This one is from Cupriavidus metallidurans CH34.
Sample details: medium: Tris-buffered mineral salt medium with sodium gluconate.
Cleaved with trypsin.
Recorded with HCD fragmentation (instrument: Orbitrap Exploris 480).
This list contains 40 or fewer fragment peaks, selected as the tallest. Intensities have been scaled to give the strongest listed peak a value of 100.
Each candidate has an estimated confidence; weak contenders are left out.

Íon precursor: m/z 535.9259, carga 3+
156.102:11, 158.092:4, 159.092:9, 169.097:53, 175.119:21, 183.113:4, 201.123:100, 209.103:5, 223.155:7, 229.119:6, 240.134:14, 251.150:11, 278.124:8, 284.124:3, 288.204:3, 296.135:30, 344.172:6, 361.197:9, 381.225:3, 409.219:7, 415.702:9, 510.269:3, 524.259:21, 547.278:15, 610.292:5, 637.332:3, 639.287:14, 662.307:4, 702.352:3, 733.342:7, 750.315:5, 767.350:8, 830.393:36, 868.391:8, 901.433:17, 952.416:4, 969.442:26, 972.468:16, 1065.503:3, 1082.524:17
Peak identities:
175.119 → y1 +R
361.197 → y2 +W
524.259 → y3 +Y
639.287 → y4 +D
767.350 → y5 +Q
868.391 → y6 +T
969.442 → y7 +T
610.292 → y9²⁺ +HL
229.119 → b2 +DI
637.332 → b6
1082.524 → b10
158.092 → y1-NH3
344.172 → y2-NH3
750.315 → y5-NH3
952.416 → y7-NH3
1065.503 → b10-NH3
201.123 → a2
209.103 → internal AH
223.155 → internal HL-CO
251.150 → internal HL
278.124 → internal SAH-H2O
296.135 → internal SAH
409.219 → internal ISAH
159.092 → imm W
Matches: {"DISAHLTTQDYWR": "99%"}
PTMs: none
Formula: C71H104N20O23
Protein match: Peptidyl-tRNA hydrolase (pth, Q1LRQ3)
Location: 118-130
Residues whose order the peaks leave open: D1-I2, S3-A4, H5-L6